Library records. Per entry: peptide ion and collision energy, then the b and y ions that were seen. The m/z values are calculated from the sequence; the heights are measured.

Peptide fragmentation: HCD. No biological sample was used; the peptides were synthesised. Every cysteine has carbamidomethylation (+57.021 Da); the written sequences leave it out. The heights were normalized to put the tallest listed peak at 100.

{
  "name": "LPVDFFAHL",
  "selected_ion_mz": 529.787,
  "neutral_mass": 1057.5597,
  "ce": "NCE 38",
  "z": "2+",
  "MZ": [132.102, 211.144, 269.161, 310.213, 340.198, 425.239, 464.240, 473.245, 487.266, 572.308, 634.335, 719.376, 749.362, 790.413, 848.430, 927.472, 945.483],
  "rel_int": [1.9, 17.0, 100.0, 1.3, 27.6, 2.6, 1.4, 15.5, 13.5, 1.3, 17.4, 0.7, 42.8, 0.8, 25.7, 0.9, 5.5],
  "label": ["y1", "b2", "y2", "b3", "y3", "b4", "b8²⁺", "y8²⁺", "y4", "b5", "y5", "b6", "y6", "b7", "y7", "b8", "y8"]
}

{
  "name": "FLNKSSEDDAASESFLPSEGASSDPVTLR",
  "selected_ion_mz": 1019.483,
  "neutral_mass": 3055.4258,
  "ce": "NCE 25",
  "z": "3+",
  "MZ": [175.119, 261.160, 288.203, 375.203, 389.251, 518.733, 554.251, 585.372, 589.770, 590.330, 633.286, 658.328, 697.807, 700.399, 714.870, 741.323, 787.431, 814.857, 871.399, 874.463, 921.431, 945.500, 975.476, 1002.521, 1010.995, 1036.458, 1107.495, 1131.564, 1178.532, 1218.596, 1265.564, 1315.649, 1394.607, 1428.733, 1481.639, 1628.708, 1741.792],
  "rel_int": [4.4, 3.4, 1.8, 1.5, 5.0, 1.3, 3.1, 28.9, 4.6, 1.4, 2.8, 71.8, 4.9, 5.7, 15.8, 10.7, 6.1, 4.7, 8.1, 15.9, 4.2, 6.9, 1.5, 28.2, 5.5, 3.2, 4.6, 5.6, 9.5, 7.4, 2.6, 100.0, 3.5, 9.7, 4.0, 6.2, 10.4],
  "label": ["y1", "b2", "y2", "b3", "y3", "b9²⁺", "b10²⁺", "y5", "b11²⁺", "b5", "b12²⁺", "y13²⁺", "b13²⁺", "y6", "y14²⁺", "b14²⁺", "y7", "b15²⁺", "b16²⁺", "y8", "b8", "y9", "y19²⁺", "y10", "y20²⁺", "b9", "b10", "y11", "b11", "y12", "b12", "y13", "b13", "y14", "b14", "b15", "b16"]
}

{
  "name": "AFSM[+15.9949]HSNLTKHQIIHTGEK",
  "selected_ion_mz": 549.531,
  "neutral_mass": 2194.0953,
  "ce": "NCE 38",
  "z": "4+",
  "MZ": [147.113, 219.113, 276.155, 286.145, 333.177, 434.225, 531.788, 542.280, 571.283, 581.648, 684.367, 797.452, 803.439, 925.510],
  "rel_int": [100.0, 32.2, 12.1, 10.9, 33.4, 70.9, 36.1, 13.2, 31.3, 28.4, 53.0, 19.1, 32.4, 19.8],
  "label": ["y1", "b2", "y2", "y5²⁺", "y3", "y4", "y9²⁺", "b14³⁺", "y5", "y15³⁺", "y6", "y7", "y14²⁺", "y8"]
}

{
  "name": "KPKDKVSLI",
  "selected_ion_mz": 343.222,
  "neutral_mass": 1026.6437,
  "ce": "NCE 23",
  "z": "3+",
  "MZ": [132.102, 226.155, 245.186, 299.190, 332.218, 348.724, 354.250, 392.240, 401.755, 448.782, 450.282, 469.277, 559.381, 597.372, 674.408, 696.440, 783.472, 802.503],
  "rel_int": [65.4, 5.7, 2.1, 0.5, 0.5, 3.4, 1.2, 8.5, 1.2, 100.0, 12.7, 2.5, 0.7, 1.8, 1.0, 6.1, 1.7, 0.4],
  "label": ["y1", "b2", "y2", "b5²⁺", "y3", "b6²⁺", "b3", "b7²⁺", "y7²⁺", "b8²⁺", "y8²⁺", "b4", "y5", "b5", "y6", "b6", "b7", "y7"]
}

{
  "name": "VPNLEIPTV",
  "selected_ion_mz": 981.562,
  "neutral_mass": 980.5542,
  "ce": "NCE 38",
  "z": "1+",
  "MZ": [197.128, 219.134, 311.171, 316.187, 424.255, 429.271, 553.298, 666.382],
  "rel_int": [42.1, 20.5, 89.3, 44.3, 71.5, 6.5, 100.0, 4.3],
  "label": ["b2", "y2", "b3", "y3", "b4", "y4", "b5", "b6"]
}

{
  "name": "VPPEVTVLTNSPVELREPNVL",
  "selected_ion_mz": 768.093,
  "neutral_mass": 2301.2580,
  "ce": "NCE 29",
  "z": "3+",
  "MZ": [132.102, 197.128, 231.170, 423.224, 442.266, 522.292, 583.332, 623.340, 722.408, 727.410, 835.492, 840.494, 931.007, 969.536, 1036.555, 1050.583, 1068.605, 1137.615, 1165.658, 1252.690],
  "rel_int": [44.9, 60.7, 17.6, 33.0, 18.7, 22.7, 37.0, 27.4, 56.6, 24.4, 41.2, 46.5, 13.1, 52.8, 24.5, 18.7, 19.9, 27.3, 100.0, 17.6],
  "label": ["y1", "b2", "y2", "b4", "y4", "b5", "y10²⁺", "b6", "b7", "y6", "b8", "y7", "b17²⁺", "y8", "b19²⁺", "b10", "y9", "b11", "y10", "y11"]
}

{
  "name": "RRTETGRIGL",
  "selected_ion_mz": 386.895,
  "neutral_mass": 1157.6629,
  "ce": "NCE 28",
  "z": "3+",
  "MZ": [132.102, 157.108, 189.123, 207.632, 272.154, 308.692, 322.677, 351.188, 373.214, 501.788, 515.330, 616.378, 745.420, 846.468],
  "rel_int": [41.3, 19.4, 40.5, 8.3, 44.8, 8.1, 12.8, 14.0, 10.2, 12.7, 85.8, 100.0, 16.5, 19.9],
  "label": ["y1", "b2²⁺", "y2", "b3²⁺", "b4²⁺", "y6²⁺", "b5²⁺", "b6²⁺", "y7²⁺", "y9²⁺", "y5", "y6", "y7", "y8"]
}

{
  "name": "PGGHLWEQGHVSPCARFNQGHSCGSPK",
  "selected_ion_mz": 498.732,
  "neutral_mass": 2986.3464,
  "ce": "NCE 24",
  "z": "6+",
  "MZ": [147.113, 155.081, 175.085, 231.627, 244.166, 318.145, 324.666, 349.162, 367.174, 386.674, 388.219, 389.188, 400.197, 429.207, 461.558, 462.246, 481.728, 548.250, 550.257, 568.256, 597.267, 599.791, 630.290, 635.282, 851.880],
  "rel_int": [8.5, 4.8, 10.5, 9.0, 8.8, 16.1, 20.1, 64.9, 67.5, 4.0, 4.9, 11.2, 23.2, 44.9, 7.9, 20.2, 16.7, 16.7, 75.7, 100.0, 79.1, 6.3, 35.9, 22.6, 6.2],
  "label": ["y1", "b2", "b4²⁺", "b5²⁺", "y2", "y6²⁺", "b6²⁺", "b4", "b10³⁺", "y7²⁺", "y4", "b7²⁺", "b11³⁺", "b12³⁺", "b13³⁺", "b5", "b9²⁺", "y5", "b10²⁺", "y15³⁺", "y16³⁺", "b11²⁺", "y17³⁺", "y6", "y15²⁺"]
}

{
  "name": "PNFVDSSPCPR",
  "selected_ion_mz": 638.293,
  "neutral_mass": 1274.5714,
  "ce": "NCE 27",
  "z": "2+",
  "MZ": [175.119, 212.103, 272.172, 359.171, 432.202, 458.240, 529.255, 573.267, 616.287, 660.299, 703.319, 747.331, 818.346, 917.415, 1064.483, 1178.526],
  "rel_int": [5.5, 79.3, 7.0, 63.3, 3.0, 19.5, 36.2, 19.9, 22.4, 4.7, 52.5, 4.1, 100.0, 52.3, 60.1, 22.0],
  "label": ["y1", "b2", "y2", "b3", "y3", "b4", "y4", "b5", "y5", "b6", "y6", "b7", "y7", "y8", "y9", "y10"]
}

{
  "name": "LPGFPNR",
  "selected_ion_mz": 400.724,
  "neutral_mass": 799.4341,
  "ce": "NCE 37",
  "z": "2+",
  "MZ": [175.119, 211.144, 267.145, 268.166, 289.162, 344.182, 386.215, 533.283, 590.305, 687.357],
  "rel_int": [18.0, 2.7, 1.2, 1.5, 3.0, 11.7, 51.2, 21.1, 100.0, 20.8],
  "label": ["y1", "b2", "y4²⁺", "b3", "y2", "y6²⁺", "y3", "y4", "y5", "y6"]
}

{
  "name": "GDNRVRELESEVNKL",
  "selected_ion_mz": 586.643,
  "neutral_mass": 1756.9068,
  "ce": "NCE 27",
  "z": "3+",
  "MZ": [132.102, 173.056, 260.197, 349.688, 374.240, 409.716, 414.210, 470.752, 473.308, 535.273, 542.268, 578.789, 643.310, 658.364, 689.383, 692.844, 749.866, 813.913, 818.425, 940.496],
  "rel_int": [11.7, 0.8, 17.9, 2.0, 4.9, 2.8, 2.3, 2.3, 3.1, 7.3, 1.2, 5.4, 72.2, 0.9, 1.6, 83.1, 100.0, 20.1, 3.9, 1.6],
  "label": ["y1", "b2", "y2", "b6²⁺", "y3", "y7²⁺", "b7²⁺", "b8²⁺", "y4", "b9²⁺", "b5", "b10²⁺", "b11²⁺", "y11²⁺", "y6", "b12²⁺", "b13²⁺", "b14²⁺", "y7", "b8"]
}

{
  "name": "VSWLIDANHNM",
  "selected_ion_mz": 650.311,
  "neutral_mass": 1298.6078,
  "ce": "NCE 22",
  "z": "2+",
  "MZ": [150.058, 187.108, 264.101, 373.187, 401.160, 407.679, 486.271, 515.203, 557.261, 575.786, 586.240, 599.355, 600.777, 701.267, 714.382, 785.419, 814.351, 899.462, 927.435, 1036.521, 1113.515, 1150.564, 1200.547],
  "rel_int": [5.7, 13.2, 4.5, 37.2, 6.0, 0.8, 46.5, 10.6, 68.3, 7.5, 16.8, 21.9, 10.0, 83.5, 5.5, 2.4, 100.0, 1.2, 41.0, 3.4, 17.7, 1.8, 8.9],
  "label": ["y1", "b2", "y2", "b3", "y3", "y7²⁺", "b4", "y4", "y9²⁺", "b10²⁺", "y5", "b5", "y10²⁺", "y6", "b6", "b7", "y7", "b8", "y8", "b9", "y9", "b10", "y10"]
}

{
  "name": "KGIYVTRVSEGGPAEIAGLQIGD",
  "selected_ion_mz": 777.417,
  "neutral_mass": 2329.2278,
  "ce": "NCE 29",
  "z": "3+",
  "MZ": [134.045, 186.124, 191.066, 299.208, 304.150, 432.209, 462.271, 561.340, 624.341, 672.867, 673.352, 708.386, 772.907, 786.436, 829.449, 864.968, 885.455, 893.478, 950.020, 1014.050, 1247.674],
  "rel_int": [6.3, 1.6, 14.6, 2.3, 19.9, 7.5, 1.2, 2.9, 5.8, 2.4, 3.6, 16.8, 86.1, 1.6, 41.1, 33.8, 2.2, 100.0, 27.8, 35.1, 2.5],
  "label": ["y1", "b2", "y2", "b3", "y3", "y4", "b4", "b5", "b12²⁺", "b13²⁺", "y7", "b14²⁺", "b15²⁺", "y8", "b16²⁺", "b17²⁺", "y18²⁺", "b18²⁺", "b19²⁺", "b20²⁺", "b12"]
}